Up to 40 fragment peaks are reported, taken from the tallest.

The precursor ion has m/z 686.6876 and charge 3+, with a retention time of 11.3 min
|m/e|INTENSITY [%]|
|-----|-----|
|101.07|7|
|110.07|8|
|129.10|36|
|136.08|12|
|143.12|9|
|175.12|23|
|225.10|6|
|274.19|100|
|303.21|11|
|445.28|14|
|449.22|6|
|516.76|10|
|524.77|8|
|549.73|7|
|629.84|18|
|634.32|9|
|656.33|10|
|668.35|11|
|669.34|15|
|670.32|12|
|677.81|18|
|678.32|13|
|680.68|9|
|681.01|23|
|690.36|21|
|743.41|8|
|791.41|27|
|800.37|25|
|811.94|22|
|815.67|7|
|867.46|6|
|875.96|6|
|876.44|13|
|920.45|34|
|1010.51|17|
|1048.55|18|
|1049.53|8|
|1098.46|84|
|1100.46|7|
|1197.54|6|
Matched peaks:
- 101.07: imm. Q
- 110.07: imm. H
- 136.08: imm. Y
- 175.12: y1
- 303.21: y2
- 449.22: b8(2+)
- 524.77: y9(2+)
- 629.84: y11(2+)
- 634.32: b11(2+)
- 680.68: precursor-18(3+)
- 681.01: precursor-17(3+)
- 690.36: y6
- 743.41: y13(2+)
- 791.41: y7
- 800.37: b7
- 811.94: y14(2+)
- 867.46: y15-17(2+)
- 875.96: y15(2+)
- 920.45: y8
- 1010.51: b9
- 1048.55: y9
Rank 1: GSYQHINPLKETGSENKR [99%]
Modified residues: none; Monoisotopic mass: 2057.0290 Da; Mass error: +5.8 ppm; Matched intensity: 45%; Bonds covered: 11 of 17; Protein's organism: Acididesulfobacillus acetoxydans

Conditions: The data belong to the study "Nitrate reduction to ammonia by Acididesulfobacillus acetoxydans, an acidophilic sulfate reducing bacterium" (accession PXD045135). The biological material was derived from Acididesulfobacillus acetoxydans. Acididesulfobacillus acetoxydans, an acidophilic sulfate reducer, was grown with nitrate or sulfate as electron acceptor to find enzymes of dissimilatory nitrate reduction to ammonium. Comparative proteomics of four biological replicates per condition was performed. Sample details: strain: DSM 29876; material: cells; medium: anoxic basal medium with glycerol and yeast extract; time: mid-exponential phase; treatment: sulfate as electron acceptor (20 mM sulfate). Enzyme used for proteolysis: trypsin. Mass spectrometer: Orbitrap Exploris 480. Fragmentation method: HCD.